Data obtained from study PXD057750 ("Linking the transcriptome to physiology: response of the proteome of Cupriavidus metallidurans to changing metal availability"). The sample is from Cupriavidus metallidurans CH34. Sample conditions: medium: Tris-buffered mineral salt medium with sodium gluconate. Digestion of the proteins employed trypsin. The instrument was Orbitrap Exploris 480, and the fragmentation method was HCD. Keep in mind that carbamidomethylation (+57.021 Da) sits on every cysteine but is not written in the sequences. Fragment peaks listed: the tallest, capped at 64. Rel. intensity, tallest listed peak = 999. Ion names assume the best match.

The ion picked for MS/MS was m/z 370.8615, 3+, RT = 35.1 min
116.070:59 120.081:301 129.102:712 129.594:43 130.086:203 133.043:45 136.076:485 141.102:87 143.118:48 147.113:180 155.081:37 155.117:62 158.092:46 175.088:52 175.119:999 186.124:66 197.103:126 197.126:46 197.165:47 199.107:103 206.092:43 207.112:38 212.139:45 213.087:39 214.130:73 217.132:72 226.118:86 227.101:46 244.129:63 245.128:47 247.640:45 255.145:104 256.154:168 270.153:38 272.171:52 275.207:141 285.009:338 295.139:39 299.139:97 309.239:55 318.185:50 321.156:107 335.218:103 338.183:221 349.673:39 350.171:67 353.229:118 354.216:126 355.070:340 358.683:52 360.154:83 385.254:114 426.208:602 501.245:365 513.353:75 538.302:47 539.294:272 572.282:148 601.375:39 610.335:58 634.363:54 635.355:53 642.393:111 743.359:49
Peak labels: 175.12 is y1 +R | 338.18 is y2 +Y | 501.25 is y3 +Y | 572.28 is y4 +A | 214.13 is b2 +GR | 426.21 is b4 +PD | 539.29 is b5 +L | 270.15 is b5^2+ | 610.34 is b6 +A | 158.09 is y1-NH3 | 321.16 is y2-NH3 | 197.10 is b2-NH3 | 213.09 is internal PD | 136.08 is imm Y
Peptide call: GRPDLAYYR - 99%
Mods: none; Chemical formula: C50H75N15O14; Precursor mass error: +0.8 ppm; Bonds covered: 6 of 8; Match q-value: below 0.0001; Residues whose order the peaks leave open: G1-R2, P3-D4